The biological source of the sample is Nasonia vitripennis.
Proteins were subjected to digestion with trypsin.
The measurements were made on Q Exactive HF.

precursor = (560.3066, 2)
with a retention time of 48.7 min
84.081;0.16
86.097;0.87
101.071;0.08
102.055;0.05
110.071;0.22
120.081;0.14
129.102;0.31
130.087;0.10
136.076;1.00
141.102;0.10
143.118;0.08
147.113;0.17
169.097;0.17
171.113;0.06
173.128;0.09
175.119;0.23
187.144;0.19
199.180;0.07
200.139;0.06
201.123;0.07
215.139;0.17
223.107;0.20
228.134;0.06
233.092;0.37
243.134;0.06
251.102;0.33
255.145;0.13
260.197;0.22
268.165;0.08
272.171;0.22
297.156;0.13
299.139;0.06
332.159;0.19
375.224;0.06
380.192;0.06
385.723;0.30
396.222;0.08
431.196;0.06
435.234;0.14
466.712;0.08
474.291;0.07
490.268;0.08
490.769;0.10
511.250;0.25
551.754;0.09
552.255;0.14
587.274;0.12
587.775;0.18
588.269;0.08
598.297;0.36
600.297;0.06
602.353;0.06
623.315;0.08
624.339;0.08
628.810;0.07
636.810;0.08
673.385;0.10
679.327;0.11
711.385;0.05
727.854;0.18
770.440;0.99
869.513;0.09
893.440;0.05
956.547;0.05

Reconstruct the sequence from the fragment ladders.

The precursor's neutral mass is 1118.599 Da, given m/z 560.3066 and charge 2+.

Here is the y series, read from the C-terminus and starting from water plus a proton (19.018):
y1 147.113: +128.095 = K
y2 260.197: +113.084 = L/I
y3 375.224: +115.027 = D
y4 474.291: +99.067 = V
y5 602.353: +128.062 = Q
y6 673.385: +71.032 = A
y7 770.440: +97.055 = P
y8 869.513: +99.073 = V
y9 956.547: +87.034 = S
Final y -> MH+: 163.06 = Y

Answer: the peptide is YSVPAQVDLK, with calculated mass 1118.597 Da. The steps do not tell L from I, so the letters chosen there are not shown by the ladders.

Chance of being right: 0.99
Fragment ions:
- 84.08: K-NH3 immonium
- 86.10: L/I immonium
- 101.07: Q immonium
- 129.10: y1-H2O
- 130.09: y1-NH3
- 136.08: Y immonium
- 141.10: internal PA-CO
- 147.11: y1
- 169.10: internal PA
- 200.14: internal QV-CO
- 223.11: a2
- 228.13: internal QV
- 233.09: b2-H2O
- 251.10: b2
- 260.20: y2
- 268.17: internal VPA
- 297.16: internal PAQ
- 332.16: b3-H2O
- 375.22: y3
- 385.72: y7^2
- 396.22: internal VPAQ
- 474.29: y4
- 511.25: internal PAQVD
- 602.35: y5
- 673.39: y6
- 770.44: y7
- 869.51: y8
- 956.55: y9